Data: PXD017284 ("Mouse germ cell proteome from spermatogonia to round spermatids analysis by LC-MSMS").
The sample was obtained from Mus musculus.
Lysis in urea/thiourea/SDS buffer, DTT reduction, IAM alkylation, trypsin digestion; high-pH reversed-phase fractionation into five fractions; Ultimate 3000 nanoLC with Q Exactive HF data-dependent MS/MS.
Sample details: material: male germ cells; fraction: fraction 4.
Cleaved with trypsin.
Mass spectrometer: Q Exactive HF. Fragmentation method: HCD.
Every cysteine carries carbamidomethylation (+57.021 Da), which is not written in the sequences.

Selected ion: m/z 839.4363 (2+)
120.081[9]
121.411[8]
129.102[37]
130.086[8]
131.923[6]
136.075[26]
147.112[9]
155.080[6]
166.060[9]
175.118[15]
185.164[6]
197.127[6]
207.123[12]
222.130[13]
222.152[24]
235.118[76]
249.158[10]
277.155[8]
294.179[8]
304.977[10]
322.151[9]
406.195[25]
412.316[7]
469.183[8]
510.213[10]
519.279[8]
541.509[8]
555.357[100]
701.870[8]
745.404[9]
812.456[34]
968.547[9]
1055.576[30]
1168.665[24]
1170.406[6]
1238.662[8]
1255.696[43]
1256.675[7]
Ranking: {"GMPHSLSGLQDPVIAR": "90%"}
Molecular formula: C72H120N22O22S
Precursor mass error: -5.2 ppm
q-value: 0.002
Order not shown by the fragments: G1-M2, P3-H4, G8-D11, P12-A15
Marked peaks:
y1: 175.118
int. PHS: 322.151
b5: 510.213
y10-H2O++: 519.279
y5: 555.357
y14++: 745.404
y9: 968.547
y10: 1055.576
y11: 1168.665
y12-NH3: 1238.662
y12: 1255.696